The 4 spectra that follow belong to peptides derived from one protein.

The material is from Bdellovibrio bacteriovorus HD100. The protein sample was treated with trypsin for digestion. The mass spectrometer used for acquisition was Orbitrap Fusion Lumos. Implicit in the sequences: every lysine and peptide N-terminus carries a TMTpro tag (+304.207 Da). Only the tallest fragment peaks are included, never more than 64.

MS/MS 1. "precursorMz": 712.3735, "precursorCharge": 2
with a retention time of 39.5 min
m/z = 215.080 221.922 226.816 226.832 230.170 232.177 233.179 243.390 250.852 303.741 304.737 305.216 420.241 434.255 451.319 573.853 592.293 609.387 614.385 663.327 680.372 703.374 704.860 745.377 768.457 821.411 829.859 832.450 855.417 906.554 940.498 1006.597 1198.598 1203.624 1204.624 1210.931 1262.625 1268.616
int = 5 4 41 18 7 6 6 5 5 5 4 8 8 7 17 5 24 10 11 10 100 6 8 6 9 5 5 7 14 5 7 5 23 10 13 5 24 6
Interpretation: DGDAM(ox)YK - 0.99
What each peak is: 680.372 -> precursor-CH4SO++, 592.293 -> b3, 451.319 -> y1, 614.385 -> y2, 663.327 -> b4, 768.457 -> y4-CH4SO, 420.241 -> b1, 305.216 -> intact tag, 832.450 -> y4, 703.374 -> precursor-H2O++

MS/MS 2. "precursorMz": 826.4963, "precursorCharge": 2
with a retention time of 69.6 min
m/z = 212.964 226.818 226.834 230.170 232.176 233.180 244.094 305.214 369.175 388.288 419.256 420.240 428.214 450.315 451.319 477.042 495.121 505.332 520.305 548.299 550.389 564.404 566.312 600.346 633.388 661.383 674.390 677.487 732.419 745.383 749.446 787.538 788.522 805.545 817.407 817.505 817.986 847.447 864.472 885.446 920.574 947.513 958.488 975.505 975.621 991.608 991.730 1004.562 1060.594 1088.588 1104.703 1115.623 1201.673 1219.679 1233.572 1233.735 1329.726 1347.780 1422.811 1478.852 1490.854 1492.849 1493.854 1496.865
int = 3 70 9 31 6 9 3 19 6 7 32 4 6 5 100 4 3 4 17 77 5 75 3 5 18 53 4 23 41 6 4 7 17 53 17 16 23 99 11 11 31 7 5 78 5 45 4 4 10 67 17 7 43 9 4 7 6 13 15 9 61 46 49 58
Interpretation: NEIADQILK - 0.99
What each peak is: 451.319 -> y1, 847.447 -> b5, 975.505 -> b6, 548.299 -> b2, 564.404 -> y2, 1088.588 -> b7, 805.545 -> y4, 661.383 -> b3, 991.608 -> y6, 1201.673 -> b8, 732.419 -> b4, 419.256 -> b1, 920.574 -> y5, 817.986 -> precursor-NH3++, 677.487 -> y3, 305.214 -> intact tag, 633.388 -> a3, 1104.703 -> y7, 520.305 -> a2, 788.522 -> y4-NH3, 1060.594 -> a7, 1233.735 -> y8, 947.513 -> a6, 787.538 -> y4-H2O, 428.214 -> IADQ internal, 958.488 -> b6-NH3, 244.094 -> DQ internal

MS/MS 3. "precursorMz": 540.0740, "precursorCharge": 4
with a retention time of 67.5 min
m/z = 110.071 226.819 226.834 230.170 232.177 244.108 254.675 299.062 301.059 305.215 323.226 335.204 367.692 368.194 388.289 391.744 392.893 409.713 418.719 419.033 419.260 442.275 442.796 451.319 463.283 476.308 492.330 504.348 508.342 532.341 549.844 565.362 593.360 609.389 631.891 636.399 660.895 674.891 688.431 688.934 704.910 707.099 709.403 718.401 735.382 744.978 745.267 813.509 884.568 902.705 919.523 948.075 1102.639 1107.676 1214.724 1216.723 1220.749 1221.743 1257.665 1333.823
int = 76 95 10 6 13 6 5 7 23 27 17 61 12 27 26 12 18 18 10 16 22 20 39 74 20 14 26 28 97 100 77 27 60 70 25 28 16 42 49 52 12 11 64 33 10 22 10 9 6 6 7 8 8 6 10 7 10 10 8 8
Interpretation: FKVDSYSITGK - 0.99
What each peak is: 508.342 -> y2, 549.844 -> b4++, 451.319 -> y1, 609.389 -> y3, 709.403 -> b7-H2O++, 593.360 -> b5++, 674.891 -> b6++, 442.796 -> b2++, 718.401 -> b7++, 305.215 -> intact tag, 492.330 -> b3++, 254.675 -> y2++

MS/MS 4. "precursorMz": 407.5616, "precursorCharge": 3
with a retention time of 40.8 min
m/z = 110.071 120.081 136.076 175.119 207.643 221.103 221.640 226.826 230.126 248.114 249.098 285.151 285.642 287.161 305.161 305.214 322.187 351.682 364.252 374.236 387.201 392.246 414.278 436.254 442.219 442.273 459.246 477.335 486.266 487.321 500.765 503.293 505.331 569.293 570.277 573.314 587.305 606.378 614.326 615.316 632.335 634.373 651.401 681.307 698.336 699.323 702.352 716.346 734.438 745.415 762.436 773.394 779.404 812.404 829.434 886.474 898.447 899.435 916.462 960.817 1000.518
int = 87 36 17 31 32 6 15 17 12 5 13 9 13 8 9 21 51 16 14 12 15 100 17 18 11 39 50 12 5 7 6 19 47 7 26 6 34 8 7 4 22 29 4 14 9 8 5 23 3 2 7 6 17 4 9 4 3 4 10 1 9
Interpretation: SLEQHFR - 0.99
What each peak is: 392.246 -> b1, 110.071 -> immonium H, 322.187 -> y2, 459.246 -> y3, 505.331 -> b2, 120.081 -> immonium F, 587.305 -> y4, 175.119 -> y1, 634.373 -> b3, 570.277 -> y4-NH3, 716.346 -> y5, 305.214 -> intact tag, 364.252 -> a1, 285.642 -> y4-NH3++, 230.126 -> y3++, 477.335 -> a2, 442.219 -> y3-NH3, 305.161 -> y2-NH3, 829.434 -> y6, 698.336 -> y5-H2O, 699.323 -> y5-NH3, 606.378 -> a3, 487.321 -> b2-H2O, 762.436 -> b4, 569.293 -> y4-H2O, 812.404 -> y6-NH3, 734.438 -> a4
Likely also present: MHEALNHHVAY (4+), giving 573.314 -> b2, 702.352 -> b3, 773.394 -> b4, 886.474 -> b5, 1000.518 -> b6

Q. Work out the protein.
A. TIGR03545 family protein (Bd2946, Q6MJ40).

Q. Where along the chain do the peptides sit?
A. DGDAMYK (257-263), SLEQHFR (296-302), FKVDSYSITGK (450-460), NEIADQILK (510-518).

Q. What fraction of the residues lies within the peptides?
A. Of 651 residues, they cover 34 (5%).